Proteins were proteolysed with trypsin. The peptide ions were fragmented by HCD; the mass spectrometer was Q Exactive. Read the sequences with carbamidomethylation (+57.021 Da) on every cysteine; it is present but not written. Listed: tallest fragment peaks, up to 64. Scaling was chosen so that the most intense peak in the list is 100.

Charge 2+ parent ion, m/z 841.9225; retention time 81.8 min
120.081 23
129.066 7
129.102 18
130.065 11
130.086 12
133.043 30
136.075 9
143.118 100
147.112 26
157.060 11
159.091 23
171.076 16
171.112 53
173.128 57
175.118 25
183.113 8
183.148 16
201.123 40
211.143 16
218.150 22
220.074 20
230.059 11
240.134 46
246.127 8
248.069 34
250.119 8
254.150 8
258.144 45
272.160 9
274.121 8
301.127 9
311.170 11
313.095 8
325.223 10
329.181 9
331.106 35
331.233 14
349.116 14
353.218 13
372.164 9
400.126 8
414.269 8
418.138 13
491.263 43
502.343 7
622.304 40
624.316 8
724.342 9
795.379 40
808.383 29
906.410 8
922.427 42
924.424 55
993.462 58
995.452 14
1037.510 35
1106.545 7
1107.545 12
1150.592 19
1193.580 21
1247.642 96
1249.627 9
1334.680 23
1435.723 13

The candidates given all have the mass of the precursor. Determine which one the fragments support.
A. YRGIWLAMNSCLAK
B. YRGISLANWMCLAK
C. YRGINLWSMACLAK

It is B, YRGISLANWMCLAK.

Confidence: 0.90
Assignments: 993.462 [y8+] | 240.134 [int GIS-H2O] | 258.144 [int GIS] | 491.263 [y4+] | 922.427 [y7+] | 622.304 [y5+] | 201.123 [y2-NH3+] | 133.043 [immonium C(cam)] | 808.383 [y6+] | 147.112 [y1+] | 159.091 [immonium W] | 218.150 [y2+] | 1193.580 [y10+] | 129.102 [y1-H2O+] | 331.233 [y3+] | 130.086 [y1-NH3+] | 136.075 [immonium Y] | 372.164 [int ANW] | 272.160 [int SLA] | 254.150 [int SLA-H2O] | 1106.545 [y9+]